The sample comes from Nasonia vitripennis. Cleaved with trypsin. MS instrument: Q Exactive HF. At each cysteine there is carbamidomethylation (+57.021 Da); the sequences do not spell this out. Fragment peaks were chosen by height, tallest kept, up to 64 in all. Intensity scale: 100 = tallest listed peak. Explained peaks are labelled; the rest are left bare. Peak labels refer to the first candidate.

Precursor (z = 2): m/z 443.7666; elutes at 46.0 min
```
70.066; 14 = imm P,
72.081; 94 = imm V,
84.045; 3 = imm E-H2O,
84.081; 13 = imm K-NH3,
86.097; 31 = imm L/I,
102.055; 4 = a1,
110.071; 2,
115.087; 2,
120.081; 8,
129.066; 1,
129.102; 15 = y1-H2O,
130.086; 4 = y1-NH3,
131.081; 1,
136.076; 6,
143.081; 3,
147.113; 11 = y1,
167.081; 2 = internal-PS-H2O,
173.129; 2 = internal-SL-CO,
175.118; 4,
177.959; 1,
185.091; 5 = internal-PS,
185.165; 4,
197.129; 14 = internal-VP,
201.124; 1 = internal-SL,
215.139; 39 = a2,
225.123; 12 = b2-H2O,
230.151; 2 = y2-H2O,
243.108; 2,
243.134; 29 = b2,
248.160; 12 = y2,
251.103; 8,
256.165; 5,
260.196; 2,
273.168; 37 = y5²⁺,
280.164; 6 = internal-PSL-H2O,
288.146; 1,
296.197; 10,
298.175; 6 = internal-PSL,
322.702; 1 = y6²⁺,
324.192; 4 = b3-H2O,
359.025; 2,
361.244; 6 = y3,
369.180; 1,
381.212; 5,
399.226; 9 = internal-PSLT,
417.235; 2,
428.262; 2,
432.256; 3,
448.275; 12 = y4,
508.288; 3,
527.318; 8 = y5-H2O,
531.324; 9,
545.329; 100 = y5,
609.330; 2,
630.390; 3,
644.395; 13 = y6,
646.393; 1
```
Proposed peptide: ELVPSLTK
Confidence: 99%
Mass error: +1.7 ppm; Bonds covered: 6 of 7; Observed mass: 885.519 Da